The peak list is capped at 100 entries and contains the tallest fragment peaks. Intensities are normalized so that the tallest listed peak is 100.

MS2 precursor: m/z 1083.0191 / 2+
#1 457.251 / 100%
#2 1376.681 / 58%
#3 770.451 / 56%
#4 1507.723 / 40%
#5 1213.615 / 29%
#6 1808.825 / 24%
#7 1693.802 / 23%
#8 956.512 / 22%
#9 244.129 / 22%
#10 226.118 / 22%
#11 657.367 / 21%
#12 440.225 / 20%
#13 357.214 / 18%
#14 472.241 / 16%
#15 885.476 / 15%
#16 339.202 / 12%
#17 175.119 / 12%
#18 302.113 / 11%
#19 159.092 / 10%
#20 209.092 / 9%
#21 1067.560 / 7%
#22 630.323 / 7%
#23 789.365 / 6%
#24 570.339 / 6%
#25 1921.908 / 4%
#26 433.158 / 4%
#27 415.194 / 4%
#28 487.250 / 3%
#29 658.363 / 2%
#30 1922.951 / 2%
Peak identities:
- 175.119: y1
- 457.251: y4
- 570.339: y5
- 657.367: y6
- 770.451: y7
- 885.476: y8
- 956.512: y9
- 1213.615: y11
- 1376.681: y12
- 1507.723: y13
- 1693.802: y14
- 1808.825: y15
- 1921.908: y16
- 244.129: b2
- 357.214: b3
- 472.241: b4
- 789.365: b6
- 440.225: y4-NH3
- 226.118: b2-H2O
- 339.202: b3-H2O
- 302.113: int(DW)
- 159.092: imm. W
Top candidate: DKIDWMYEQADISIPANR - 0.99
Modifications: none
Chemical formula: C95H145N25O31S
Cleavages seen: 13 of 17
Order not fixed by the main ion series: D1-K2, E8-Q9, P15-N17

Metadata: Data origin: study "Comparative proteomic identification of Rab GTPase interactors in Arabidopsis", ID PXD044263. The origin of the sample is Arabidopsis thaliana. Sample details: strain: Col-0; material: roots; treatment: naphthyl acetic acid; dose: 5 µM; time: 3 days after treatment (17 days growth); medium: 0.3x Murashige and Skoog, 1% sucrose, liquid; extract: anti-GFP co-immunoprecipitation of crosslinked microsomes. The peptides result from digestion with trypsin. The mass spectrometer was Q Exactive.